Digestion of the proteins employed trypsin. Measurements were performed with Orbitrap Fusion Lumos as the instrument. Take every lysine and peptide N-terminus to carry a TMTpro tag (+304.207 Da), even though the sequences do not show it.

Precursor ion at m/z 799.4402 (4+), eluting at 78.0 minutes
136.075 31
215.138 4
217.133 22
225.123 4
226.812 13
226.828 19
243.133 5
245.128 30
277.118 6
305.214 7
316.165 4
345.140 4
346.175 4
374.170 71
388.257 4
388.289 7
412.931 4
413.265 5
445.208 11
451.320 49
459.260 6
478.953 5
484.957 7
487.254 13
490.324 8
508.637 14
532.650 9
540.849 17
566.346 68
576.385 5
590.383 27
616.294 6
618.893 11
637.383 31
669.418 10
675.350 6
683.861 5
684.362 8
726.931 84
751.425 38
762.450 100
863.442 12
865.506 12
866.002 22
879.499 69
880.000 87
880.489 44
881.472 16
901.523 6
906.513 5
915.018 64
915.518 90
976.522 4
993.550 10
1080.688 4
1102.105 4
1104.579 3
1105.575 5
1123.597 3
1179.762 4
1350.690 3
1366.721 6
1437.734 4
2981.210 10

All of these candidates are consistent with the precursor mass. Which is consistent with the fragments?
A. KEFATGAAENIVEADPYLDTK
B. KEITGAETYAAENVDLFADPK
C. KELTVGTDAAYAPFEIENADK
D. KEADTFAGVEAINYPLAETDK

It is C, KELTVGTDAAYAPFEIENADK. b and y ion matches: 1 for A, 4 for B, 18 for C and 2 for D.

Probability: 0.99
Fragment annotation:
451.320: y1
566.346: y2
637.383: y3
751.425: y4
993.550: y6
1366.721: y9
683.861: y9++
490.324: b3++
1080.688: b4
540.849: b4++
1179.762: b5
590.383: b5++
618.893: b6++
669.418: b7++
726.931: b8++
762.450: b9++
879.499: b11++
915.018: b12++
863.442: y5-NH3
976.522: y6-NH3
1104.579: y7-H2O
1105.575: y7-NH3
675.350: y9-NH3++
906.513: b12-NH3++
215.138: int. LT
217.133: int. PF-CO
225.123: int. EL-H2O
243.133: int. EL
245.128: int. PF
277.118: int. FE
316.165: int. APF
345.140: int. GTDA
374.170: int. PFE
445.208: int. APFE
487.254: int. PFEI
616.294: int. PFEIE
136.075: immonium Y
305.214: tag ion
684.362: y9++ M+1
880.000: b11++ M+1
915.518: b12++ M+1